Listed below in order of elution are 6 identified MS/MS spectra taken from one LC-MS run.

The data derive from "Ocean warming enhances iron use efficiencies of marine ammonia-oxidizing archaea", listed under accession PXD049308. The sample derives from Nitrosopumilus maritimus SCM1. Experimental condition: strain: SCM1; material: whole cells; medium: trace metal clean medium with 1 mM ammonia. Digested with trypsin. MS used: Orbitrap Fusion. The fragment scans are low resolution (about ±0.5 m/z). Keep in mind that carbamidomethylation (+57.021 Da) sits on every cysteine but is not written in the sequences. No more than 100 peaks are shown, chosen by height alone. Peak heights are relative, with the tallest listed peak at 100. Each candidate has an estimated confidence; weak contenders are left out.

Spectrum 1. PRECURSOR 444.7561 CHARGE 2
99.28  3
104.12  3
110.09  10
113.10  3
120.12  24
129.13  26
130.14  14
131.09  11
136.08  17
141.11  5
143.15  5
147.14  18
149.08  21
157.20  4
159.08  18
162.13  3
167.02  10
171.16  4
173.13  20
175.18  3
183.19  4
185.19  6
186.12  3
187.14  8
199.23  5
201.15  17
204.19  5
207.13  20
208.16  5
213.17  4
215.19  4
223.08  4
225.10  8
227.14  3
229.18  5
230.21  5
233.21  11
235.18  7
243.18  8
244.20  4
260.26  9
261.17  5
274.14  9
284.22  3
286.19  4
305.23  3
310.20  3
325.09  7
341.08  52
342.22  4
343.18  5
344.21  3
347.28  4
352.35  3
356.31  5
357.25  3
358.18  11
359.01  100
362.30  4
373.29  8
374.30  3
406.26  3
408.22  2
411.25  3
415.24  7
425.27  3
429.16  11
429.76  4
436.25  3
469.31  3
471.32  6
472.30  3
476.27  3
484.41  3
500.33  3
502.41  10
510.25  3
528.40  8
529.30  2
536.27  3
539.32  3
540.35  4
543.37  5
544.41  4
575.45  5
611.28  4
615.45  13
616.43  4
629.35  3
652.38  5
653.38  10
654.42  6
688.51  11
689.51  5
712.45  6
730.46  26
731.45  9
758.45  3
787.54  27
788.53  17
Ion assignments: y1 +K = 147.14 | y2 +I = 260.26 | y3 +L = 373.29 | y4 +E = 502.41 | y5 +I = 615.45 | y6 +D = 730.46 | y7 +G = 787.54 | b2 +TG = 159.08 | b3 +D = 274.14 | b6 +IEL = 629.35 | y1-H2O = 129.13 | y2-NH3 = 243.18 | y3-NH3 = 356.31 | y6-H2O = 712.45 | b2-H2O = 141.11 | y5 isotope = 616.43 | y6 isotope = 731.45 | y7 isotope = 788.53
Proposed peptide: TGDIELIK (confident)

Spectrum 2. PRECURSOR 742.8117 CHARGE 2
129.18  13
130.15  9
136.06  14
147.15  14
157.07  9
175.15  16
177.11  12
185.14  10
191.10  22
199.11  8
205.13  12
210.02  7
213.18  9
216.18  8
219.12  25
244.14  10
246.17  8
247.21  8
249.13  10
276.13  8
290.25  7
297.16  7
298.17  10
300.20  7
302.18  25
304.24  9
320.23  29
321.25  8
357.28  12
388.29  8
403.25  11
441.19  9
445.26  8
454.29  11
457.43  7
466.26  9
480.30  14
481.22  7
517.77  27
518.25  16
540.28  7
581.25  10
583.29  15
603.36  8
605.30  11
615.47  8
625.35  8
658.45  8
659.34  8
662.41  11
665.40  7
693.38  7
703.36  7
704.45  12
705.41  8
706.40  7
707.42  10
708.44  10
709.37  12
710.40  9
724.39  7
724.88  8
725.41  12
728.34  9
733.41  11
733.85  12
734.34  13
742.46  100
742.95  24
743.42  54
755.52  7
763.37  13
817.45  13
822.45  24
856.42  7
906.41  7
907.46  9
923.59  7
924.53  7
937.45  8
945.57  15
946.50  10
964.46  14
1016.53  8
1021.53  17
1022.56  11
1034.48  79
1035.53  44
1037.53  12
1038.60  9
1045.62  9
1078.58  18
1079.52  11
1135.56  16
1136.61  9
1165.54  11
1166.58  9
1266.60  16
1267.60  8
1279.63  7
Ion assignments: y1 +K = 147.15 | y3 +FC = 454.29 | y5 +HA = 662.41 | y6 +C = 822.45 | y7 +D = 937.45 | y8 +P = 1034.48 | y8 2+ = 517.77 | y9 +M = 1165.54 | y9 2+ = 583.29 | y10 +T = 1266.60 | y11 2+ +F = 707.42 | b2 +AF = 219.12 | b3 +T = 320.23 | y1-H2O = 129.18 | b3-H2O = 302.18 | a2 = 191.10 | precursor-H2O 2+ = 733.85 | y8 isotope = 1035.53 | y9 isotope = 1166.58 | y10 isotope = 1267.60
Proposed peptide: AFTMPDCHAFCK (confident)

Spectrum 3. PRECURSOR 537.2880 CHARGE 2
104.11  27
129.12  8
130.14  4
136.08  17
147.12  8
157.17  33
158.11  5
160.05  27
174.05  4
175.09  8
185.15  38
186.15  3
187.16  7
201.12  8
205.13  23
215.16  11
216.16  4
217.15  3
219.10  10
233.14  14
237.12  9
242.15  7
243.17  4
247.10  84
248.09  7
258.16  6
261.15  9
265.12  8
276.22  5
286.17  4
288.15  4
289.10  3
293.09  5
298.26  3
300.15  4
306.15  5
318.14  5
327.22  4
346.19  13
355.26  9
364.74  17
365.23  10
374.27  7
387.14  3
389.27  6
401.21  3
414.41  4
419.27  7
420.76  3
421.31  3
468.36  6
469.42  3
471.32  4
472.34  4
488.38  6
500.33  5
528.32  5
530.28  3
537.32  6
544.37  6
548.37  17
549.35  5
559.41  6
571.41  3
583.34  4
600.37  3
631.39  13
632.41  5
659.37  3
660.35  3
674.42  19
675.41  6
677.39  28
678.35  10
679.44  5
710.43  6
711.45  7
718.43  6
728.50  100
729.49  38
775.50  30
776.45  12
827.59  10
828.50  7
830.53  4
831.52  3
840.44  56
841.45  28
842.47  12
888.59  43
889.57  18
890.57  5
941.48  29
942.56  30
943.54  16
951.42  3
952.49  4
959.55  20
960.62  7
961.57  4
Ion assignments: y1 +K = 147.12 | y2 +N = 261.15 | y3 +L = 374.27 | y5 +GL = 544.37 | y6 +S = 631.39 | y7 +P = 728.50 | y7 2+ = 364.74 | y8 +V = 827.59 | y9 +D = 942.56 | b2 +MD = 247.10 | b3 +V = 346.19 | b5 +PS = 530.28 | y1-H2O = 129.12 | y7-H2O = 710.43 | y7-NH3 = 711.45 | a2 = 219.10 | a3 = 318.14 | y6 isotope = 632.41 | y7 isotope = 729.49 | y9 isotope = 943.54
Proposed peptide: MDVPSGLLNK (confident)

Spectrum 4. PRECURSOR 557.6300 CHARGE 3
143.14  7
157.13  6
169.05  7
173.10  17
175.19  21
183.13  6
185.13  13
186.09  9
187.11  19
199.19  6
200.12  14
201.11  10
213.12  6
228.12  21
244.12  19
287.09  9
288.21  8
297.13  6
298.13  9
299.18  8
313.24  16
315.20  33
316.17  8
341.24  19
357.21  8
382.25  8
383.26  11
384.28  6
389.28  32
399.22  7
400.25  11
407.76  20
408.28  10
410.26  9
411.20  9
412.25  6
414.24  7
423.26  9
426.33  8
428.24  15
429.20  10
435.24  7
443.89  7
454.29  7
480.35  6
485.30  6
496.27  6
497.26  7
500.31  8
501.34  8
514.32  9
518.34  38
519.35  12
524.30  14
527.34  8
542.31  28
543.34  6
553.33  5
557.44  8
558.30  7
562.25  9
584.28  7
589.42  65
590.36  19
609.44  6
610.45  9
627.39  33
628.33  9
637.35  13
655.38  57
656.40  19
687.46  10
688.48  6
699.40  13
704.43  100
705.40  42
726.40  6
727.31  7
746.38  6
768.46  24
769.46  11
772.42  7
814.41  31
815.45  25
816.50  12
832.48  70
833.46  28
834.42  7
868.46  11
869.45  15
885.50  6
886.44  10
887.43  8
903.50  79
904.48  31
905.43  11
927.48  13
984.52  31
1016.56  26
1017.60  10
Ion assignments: y1 +R = 175.19 | y3 +TI = 389.28 | y4 +E = 518.34 | y5 +A = 589.42 | y6 +D = 704.43 | y7 +Q = 832.48 | y8 +A = 903.50 | y9 +I = 1016.56 | b4 = 315.20 | b5 +I = 428.24 | b6 +G = 485.30 | b7 +G = 542.31 | b8 +I = 655.38 | b9 +I = 768.46 | y1-H2O = 157.13 | y7-H2O = 814.41 | y8-H2O = 885.50 | y8-NH3 = 886.44 | b4-H2O = 297.13 | b5-H2O = 410.26 | b7-H2O = 524.30 | b8-H2O = 637.35 | a5 = 400.25 | a7 = 514.32 | y4 isotope = 519.35 | b7 isotope = 543.34 | y5 isotope = 590.36 | b8 isotope = 656.40 | y6 isotope = 705.40 | b9 isotope = 769.46 | y7 isotope = 833.46 | y8 isotope = 904.48 | y9 isotope = 1017.60
Proposed peptide: AGGEIGGIIAQDAETIR (confident)

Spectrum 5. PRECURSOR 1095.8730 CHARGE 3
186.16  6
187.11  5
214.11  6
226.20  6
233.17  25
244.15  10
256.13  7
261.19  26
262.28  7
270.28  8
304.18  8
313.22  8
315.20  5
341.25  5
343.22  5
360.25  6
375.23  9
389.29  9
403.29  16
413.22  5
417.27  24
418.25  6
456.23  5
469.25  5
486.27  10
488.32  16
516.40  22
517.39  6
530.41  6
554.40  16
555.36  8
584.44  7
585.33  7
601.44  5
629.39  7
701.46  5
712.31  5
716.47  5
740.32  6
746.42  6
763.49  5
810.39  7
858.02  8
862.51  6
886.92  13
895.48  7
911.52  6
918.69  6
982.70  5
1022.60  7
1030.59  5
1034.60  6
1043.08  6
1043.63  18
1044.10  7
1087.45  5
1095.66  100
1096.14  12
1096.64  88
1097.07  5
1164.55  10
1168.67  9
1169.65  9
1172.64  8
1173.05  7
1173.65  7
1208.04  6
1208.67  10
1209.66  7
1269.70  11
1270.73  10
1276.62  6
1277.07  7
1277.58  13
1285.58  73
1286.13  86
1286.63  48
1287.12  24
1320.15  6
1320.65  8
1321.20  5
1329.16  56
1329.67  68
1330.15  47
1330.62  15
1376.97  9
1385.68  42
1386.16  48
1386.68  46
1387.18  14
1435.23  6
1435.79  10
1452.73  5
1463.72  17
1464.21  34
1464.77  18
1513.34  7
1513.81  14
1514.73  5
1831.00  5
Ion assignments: y3 +PGA = 244.15 | y5 +PQ = 469.25 | y8 +PDE = 810.39 | y11 +NRK = 1208.67 | y13 +ED = 1452.73 | y16 +YTN = 1831.00 | y21 2+ = 1172.64 | y23 2+ +PE = 1285.58 | y24 2+ +S = 1329.16 | y25 2+ +L = 1385.68 | y26 2+ +V = 1435.23 | y27 2+ +G = 1463.72 | b2 +IF = 261.19 | b3 +V = 360.25 | b4 +G = 417.27 | b5 +V = 516.40 | b6 +L = 629.39 | b7 +S = 716.47 | y23-H2O 2+ = 1276.62 | y24-H2O 2+ = 1320.15 | a2 = 233.17 | a4 = 389.29 | a5 = 488.32 | a6 = 601.44 | y25-H2O 2+ or y25-NH3 2+ = 1376.97 | b4 isotope = 418.25 | b5 isotope = 517.39
Proposed peptide: IFVGVLSPEGEVIDYTNEDNRKPDEPQPGA (fairly confident)

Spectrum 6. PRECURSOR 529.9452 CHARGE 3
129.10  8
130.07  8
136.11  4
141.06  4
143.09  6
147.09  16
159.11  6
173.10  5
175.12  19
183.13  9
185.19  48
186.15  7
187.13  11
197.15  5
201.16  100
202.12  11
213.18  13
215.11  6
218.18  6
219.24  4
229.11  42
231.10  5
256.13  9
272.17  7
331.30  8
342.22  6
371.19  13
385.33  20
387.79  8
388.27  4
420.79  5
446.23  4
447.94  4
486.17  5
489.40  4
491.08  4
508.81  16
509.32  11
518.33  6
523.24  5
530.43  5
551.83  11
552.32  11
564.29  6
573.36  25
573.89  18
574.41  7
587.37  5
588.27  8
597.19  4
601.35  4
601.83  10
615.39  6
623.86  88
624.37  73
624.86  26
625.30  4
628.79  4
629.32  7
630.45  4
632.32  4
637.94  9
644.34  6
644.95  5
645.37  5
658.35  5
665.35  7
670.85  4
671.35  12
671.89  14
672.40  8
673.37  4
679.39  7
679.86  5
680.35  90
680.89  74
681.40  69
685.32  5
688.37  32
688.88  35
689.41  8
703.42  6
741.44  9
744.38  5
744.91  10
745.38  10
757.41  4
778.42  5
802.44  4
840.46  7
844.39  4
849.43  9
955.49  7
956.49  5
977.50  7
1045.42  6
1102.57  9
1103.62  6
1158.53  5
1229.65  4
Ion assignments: y1 +K = 147.09 | y2 +A = 218.18 | y3 +L = 331.30 | y4 +D = 446.23 | y5 +W = 632.32 | y6 +A = 703.42 | y7 +H = 840.46 | y7 2+ = 420.79 | y8 +D = 955.49 | y9 +F = 1102.57 | y9 2+ = 551.83 | y10 2+ +V = 601.35 | y11 2+ +S = 644.95 | y12 2+ +S = 688.37 | y13 2+ +L = 744.91 | b2 +VL = 213.18 | b5 +SSV = 486.17 | b11 2+ = 629.32 | y1-H2O = 129.10 | y1-NH3 = 130.07 | y2-NH3 = 201.16 | y6-H2O = 685.32 | a2 = 185.19 | a3 = 272.17 | immonium W = 159.11 | y9 isotope = 1103.62
Proposed peptide: VLSSVFDHAWDLAK (confident)